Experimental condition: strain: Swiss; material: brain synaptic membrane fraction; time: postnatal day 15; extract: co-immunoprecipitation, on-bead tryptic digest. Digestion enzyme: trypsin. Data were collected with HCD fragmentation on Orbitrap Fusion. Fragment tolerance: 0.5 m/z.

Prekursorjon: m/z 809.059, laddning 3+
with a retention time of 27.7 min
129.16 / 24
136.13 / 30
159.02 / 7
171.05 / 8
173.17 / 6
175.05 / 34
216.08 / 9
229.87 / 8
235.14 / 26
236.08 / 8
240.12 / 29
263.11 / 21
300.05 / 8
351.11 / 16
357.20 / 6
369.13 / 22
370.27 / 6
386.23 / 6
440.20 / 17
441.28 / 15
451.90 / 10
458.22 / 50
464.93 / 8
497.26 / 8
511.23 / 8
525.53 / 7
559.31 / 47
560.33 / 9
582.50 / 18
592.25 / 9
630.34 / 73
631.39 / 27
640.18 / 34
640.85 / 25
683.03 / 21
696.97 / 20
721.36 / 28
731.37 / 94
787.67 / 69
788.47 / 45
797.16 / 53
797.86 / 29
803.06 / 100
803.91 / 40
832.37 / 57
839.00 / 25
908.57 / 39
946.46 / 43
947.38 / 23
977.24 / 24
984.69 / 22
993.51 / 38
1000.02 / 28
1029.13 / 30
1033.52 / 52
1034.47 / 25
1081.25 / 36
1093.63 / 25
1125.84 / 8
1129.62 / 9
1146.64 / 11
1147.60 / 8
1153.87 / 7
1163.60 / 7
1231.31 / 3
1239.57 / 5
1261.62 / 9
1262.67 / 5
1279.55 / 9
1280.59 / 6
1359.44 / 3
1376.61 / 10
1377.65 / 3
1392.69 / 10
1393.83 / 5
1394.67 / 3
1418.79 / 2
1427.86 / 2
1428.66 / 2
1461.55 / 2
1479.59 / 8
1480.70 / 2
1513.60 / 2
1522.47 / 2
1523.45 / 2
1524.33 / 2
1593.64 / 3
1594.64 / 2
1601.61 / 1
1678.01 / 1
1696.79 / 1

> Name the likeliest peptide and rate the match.
- (-17.03)-QKEAGLSQSHDDLSNTTATPSVR - 0.99

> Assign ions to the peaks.
175.05 y1; 229.87 y4++; 240.12 b2; 351.11 b3-H2O; 369.13 b3; 370.27 b3 M+1; 440.20 b4; 458.22 y4; 464.93 b13+++ or y9-H2O++; 497.26 b5; 559.31 y5; 560.33 y5 M+1; 592.25 b6-H2O; 630.34 y6; 640.18 b12++; 696.97 b13++; 731.37 y7; 797.16 b15++; 803.06 precursor-H2O+++; 832.37 y8; 839.00 b16-H2O++; 908.57 y17++; 946.46 y9; 947.38 y9 M+1; 984.69 b19++ or y19-H2O++; 993.51 y19++; 1029.13 y20++; 1033.52 y10; 1034.47 y10 M+1; 1093.63 y21++; 1125.84 b22++; 1146.64 y11; 1147.60 y11 M+1; 1261.62 y12; 1262.67 y12 M+1; 1279.55 b12; 1280.59 b12 M+1; 1376.61 y13; 1377.65 y13 M+1; 1392.69 b13; 1393.83 b13 M+1; 1479.59 b14; 1480.70 b14 M+1; 1513.60 y14; 1593.64 b15; 1594.64 b15 M+1

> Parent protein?
Phospholipid transfer protein C2CD2L (C2cd2l, Q80X80), residues 654 to 676 (shared; other genes: 1).

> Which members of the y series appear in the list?
y1, y4, y5, y6, y7, y8, y9, y10, y11, y12, y13, y14, y17, y19, y20 and y21.

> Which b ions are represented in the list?
b2, b3, b4, b5, b12, b13, b14, b15 and b22.

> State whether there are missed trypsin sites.
1; cleavage was missed after K2.